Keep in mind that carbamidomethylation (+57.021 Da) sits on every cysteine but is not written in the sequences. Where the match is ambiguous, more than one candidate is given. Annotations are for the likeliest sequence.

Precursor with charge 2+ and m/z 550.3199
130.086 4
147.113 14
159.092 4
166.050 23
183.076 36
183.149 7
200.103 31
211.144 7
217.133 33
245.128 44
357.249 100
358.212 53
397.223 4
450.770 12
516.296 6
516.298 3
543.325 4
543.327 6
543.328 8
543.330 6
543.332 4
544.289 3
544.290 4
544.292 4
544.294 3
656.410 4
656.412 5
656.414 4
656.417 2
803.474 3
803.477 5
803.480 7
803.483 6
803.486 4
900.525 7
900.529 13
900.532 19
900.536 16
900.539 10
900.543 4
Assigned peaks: 147.113 -> y1 +K | 357.249 -> y3 +PL | 543.328 -> y4 +W | 656.412 -> y5 +L | 803.480 -> y6 +F | 900.536 -> y7 +P | 450.770 -> y7²⁺ | 200.103 -> b2 +AQ | 130.086 -> y1-NH3 | 183.076 -> b2-NH3 | 183.149 -> int. PL-CO | 211.144 -> int. PL | 217.133 -> int. PF-CO | 245.128 -> int. PF | 358.212 -> int. PFL | 397.223 -> int. LWP | 544.290 -> int. PFLW | 159.092 -> Imm-W
Match: AQPFLWPLK
How sure: 99%
Alternative assignments: none in contention
PTMs: none; Chemical formula: C56H82N12O11; Explained intensity: 73%; Backbone bonds with an ion: 6 of 8

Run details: The protease used was trypsin. MS/MS acquired on Q Exactive HF.